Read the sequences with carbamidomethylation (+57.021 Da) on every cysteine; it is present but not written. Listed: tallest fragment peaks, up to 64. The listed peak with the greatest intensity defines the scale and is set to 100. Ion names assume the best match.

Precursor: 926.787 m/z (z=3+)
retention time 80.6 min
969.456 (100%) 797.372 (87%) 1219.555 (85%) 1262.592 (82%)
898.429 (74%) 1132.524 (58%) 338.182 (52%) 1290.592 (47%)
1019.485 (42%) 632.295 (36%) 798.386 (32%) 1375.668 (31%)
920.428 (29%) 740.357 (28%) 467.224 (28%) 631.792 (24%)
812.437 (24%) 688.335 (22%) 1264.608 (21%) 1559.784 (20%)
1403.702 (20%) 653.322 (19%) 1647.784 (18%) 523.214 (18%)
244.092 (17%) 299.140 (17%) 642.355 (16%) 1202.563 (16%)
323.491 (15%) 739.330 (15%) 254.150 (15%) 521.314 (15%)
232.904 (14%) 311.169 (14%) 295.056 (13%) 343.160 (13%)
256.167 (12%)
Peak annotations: 969.456 (y9+) | 797.372 (y7+) | 1219.555 (y11+) | 1262.592 (b13+) | 898.429 (y8+) | 1132.524 (y10+) | 338.182 (y2+) | 1290.592 (y12+) | 1019.485 (b10+) | 632.295 (b13++ 13C) | 1375.668 (b14+) | 920.428 (b9+) | 740.357 (y6+) | 467.224 (y3+) | 631.792 (b13++) | 688.335 (b14++) | 1559.784 (b16+) | 653.322 (y5+) | 244.092 (internal N[Deamidated]GA) | 343.160 (internal N[Deamidated]GAV)
Possible peptides:
#1 HPPVVM[Oxidation]N[Deamidated]GAVADGILASYATGSSVEYR | fair, 80%
Observed mass: 2777.339 Da

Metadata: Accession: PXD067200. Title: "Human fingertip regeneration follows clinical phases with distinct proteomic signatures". Organism(s): Homo sapiens. Sample conditions: material: wound fluid; clinical group: fingertip amputation wound; treatment: silicone finger cap. Proteins were digested with trypsin. Data acquired on Q Exactive HF.